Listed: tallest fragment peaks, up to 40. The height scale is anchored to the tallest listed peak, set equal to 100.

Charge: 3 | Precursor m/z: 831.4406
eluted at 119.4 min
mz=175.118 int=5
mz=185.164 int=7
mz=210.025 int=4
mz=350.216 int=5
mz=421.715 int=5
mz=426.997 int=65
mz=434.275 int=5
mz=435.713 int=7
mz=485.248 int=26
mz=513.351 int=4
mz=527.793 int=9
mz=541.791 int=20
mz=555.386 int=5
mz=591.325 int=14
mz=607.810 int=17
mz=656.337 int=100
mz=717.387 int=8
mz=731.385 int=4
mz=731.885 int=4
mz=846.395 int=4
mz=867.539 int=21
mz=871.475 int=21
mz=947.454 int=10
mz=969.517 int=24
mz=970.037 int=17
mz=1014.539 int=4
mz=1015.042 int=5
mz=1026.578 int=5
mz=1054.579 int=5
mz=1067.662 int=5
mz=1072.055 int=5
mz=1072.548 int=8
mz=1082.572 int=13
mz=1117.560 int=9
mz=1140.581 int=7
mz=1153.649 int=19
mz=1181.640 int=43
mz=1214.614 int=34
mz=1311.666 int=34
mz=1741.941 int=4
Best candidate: IVHDYRQGIVPPGLTENELWR
Match confidence: 99%
Formula: C113H174N32O32 | Error: +1.1 ppm | Bond coverage: 10 of 20 | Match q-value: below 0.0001 | Protein match: Sideroflexin-1 (SFXN1, Q9H9B4) | Protein positions: 50-70 | Taxon: Homo sapiens | Residues the ladder does not order: I1-V2, Y5-G8, G13-L14, T15-W20
Peak labels:
175.118	y1
185.164	a2
350.216	b3
485.248	b8(2+)
541.791	b9(2+)
591.325	b10(2+)
607.810	y10(2+)
656.337	y11(2+)
947.454	y7
1014.539	y17(2+)
1015.042	y17(2+) M+1
1054.579	a9
1072.055	y18(2+)
1072.548	y18(2+) M+1
1082.572	b9
1117.560	y9
1140.581	y19(2+)
1153.649	a10
1181.640	b10
1214.614	y10
1311.666	y11

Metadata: Organisms in this study: Homo sapiens and Mus musculus. Digestion: trypsin. The measurements were made on Q Exactive.